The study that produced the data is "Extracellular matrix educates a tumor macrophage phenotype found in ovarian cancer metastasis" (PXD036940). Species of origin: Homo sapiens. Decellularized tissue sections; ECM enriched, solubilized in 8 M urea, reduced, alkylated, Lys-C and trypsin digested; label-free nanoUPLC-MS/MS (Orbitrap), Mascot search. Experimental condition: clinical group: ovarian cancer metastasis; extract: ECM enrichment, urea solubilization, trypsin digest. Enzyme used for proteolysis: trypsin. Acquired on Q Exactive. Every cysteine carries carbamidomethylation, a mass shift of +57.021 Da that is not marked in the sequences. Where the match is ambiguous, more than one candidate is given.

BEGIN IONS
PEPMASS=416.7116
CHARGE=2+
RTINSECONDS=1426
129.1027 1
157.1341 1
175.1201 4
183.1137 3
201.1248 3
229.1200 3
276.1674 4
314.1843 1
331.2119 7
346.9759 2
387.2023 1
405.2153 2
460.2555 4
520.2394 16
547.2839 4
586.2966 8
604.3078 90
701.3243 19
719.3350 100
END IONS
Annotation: 719.3350 y6+; 604.3078 y5+; 701.3243 y6-H2O+; 586.2966 y5-H2O+; 175.1201 y1+; 276.1674 y2+; 201.1248 a2+; 229.1200 b2+; 405.2153 y3+; 387.2023 y3-H2O+
Suggested sequence: LDQAETR
Estimated confidence: 0.99
Mods: none; Elemental formula: C33H57N11O14; Mass error: +0.0 ppm; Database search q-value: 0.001; Source protein: Dedicator of cytokinesis protein 10 (DOCK10, Q96BY6); Neutral mass: 831.409 Da; Residues the ladder does not order: Q3-A4